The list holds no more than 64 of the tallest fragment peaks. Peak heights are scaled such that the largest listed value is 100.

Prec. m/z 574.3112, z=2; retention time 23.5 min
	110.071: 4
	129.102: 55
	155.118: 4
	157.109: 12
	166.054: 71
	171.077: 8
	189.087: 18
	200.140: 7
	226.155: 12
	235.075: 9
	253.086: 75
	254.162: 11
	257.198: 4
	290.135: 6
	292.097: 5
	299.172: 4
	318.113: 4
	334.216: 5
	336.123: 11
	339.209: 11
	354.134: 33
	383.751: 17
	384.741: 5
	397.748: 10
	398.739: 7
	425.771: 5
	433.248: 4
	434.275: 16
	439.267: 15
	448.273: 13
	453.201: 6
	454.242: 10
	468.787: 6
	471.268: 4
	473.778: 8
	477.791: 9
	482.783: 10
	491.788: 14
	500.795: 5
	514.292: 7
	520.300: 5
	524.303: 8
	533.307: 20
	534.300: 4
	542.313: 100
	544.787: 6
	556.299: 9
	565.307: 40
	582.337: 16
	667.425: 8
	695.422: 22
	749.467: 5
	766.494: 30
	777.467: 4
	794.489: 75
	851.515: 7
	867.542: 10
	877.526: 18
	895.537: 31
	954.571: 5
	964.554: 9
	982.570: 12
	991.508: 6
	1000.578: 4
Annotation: y1 +M(+15.99) 166.05 | y2 +S 253.09 | y3 +T 354.13 | y4 +V 453.20 | y9 991.51 | b2 +RP 254.16 | b4 +AE 454.24 | b5 +K 582.34 | b6 +L 695.42 | b7 +V 794.49 | b7²⁺ 397.75 | b8 +T 895.54 | b8²⁺ 448.27 | b9 +S 982.57 | b9²⁺ 491.79 | y2-CH4SO 189.09 | y2-H2O 235.08 | y3-CH4SO 290.14 | y3-H2O 336.12 | b6-H2O²⁺ 339.21 | b7-NH3 777.47 | b8-H2O 877.53 | b8-H2O²⁺ 439.27 | b9-H2O 964.55 | b9-H2O²⁺ 482.78 | a6 667.43 | a7 766.49 | a8 867.54 | a9 954.57 | prec-CH4SO²⁺ 542.31 | prec-H2O²⁺ 565.31
Peptide: RPAEKLVTSM(+15.99)
Conf.: 0.99
Formula: C48H86N14O16S; Intensity explained: 71%; Bond coverage: 8 of 9; From protein: Laminin subunit beta-3 (LAMB3, Q13751); Taxon: Homo sapiens; Neutral mass: 1146.608 Da; Residues whose order the peaks leave open: A3-E4

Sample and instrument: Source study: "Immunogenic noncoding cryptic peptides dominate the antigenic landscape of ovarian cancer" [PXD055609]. The sample derives from Homo sapiens. The analysis was done without digesting the sample with a protease. The fragmentation method was HCD, and the measurements were made on Orbitrap Eclipse.